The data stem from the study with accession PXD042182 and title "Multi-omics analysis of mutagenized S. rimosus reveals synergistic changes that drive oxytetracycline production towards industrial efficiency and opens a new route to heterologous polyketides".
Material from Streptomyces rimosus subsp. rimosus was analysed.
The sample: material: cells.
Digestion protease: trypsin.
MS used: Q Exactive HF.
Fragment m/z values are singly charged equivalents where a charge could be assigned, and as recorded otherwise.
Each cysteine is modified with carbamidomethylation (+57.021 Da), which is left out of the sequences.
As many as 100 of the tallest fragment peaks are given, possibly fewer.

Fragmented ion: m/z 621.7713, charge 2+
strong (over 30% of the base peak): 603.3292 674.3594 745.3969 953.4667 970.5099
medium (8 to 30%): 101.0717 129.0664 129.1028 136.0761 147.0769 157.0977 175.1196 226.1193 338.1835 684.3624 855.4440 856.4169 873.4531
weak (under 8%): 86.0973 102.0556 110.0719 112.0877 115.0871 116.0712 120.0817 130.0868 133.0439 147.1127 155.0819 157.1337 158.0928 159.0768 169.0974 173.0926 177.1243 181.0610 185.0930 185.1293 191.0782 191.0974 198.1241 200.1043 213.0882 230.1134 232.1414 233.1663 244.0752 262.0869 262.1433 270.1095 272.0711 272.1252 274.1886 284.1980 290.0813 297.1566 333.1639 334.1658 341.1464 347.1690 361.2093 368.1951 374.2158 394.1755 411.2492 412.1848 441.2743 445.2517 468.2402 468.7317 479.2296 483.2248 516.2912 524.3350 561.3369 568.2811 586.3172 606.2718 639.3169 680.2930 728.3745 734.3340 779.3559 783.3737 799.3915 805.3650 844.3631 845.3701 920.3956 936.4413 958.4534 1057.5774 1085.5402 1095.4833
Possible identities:
1. ECPGDCIHVR | 0.99
PTMs: only the fixed ones
Formula: C49H79N17O17S2
Monoisotopic mass: 1241.5281 Da
Mass error: -0.1 ppm
Intensity explained: 31%
Cleavages seen: 8 of 9
Protein: Ferredoxin (SRIMR7_33400, A0ABY3ZCB7)
Position in protein: 72-81
Taxon: Streptomyces rimosus
Neutral mass: 1241.528 Da
Residues the ladder does not order: E1-C2
Fragment matches:
  86.0973 L/I immonium
  102.0556 a1
  110.0719 H immonium
  112.0877 R-NH3 immonium
  133.0439 C(cam) immonium
  158.0928 y1-NH3
  175.1196 y1
  262.0869 a2
  270.1095 int(PGD)
  272.0711 b2-H2O
  274.1886 y2
  290.0813 b2
  411.2492 y3
  524.3350 y4
  684.3624 y5
  799.3915 y6
  856.4169 y7
  936.4413 y8-NH3
  953.4667 y8
  1095.4833 y9-H2O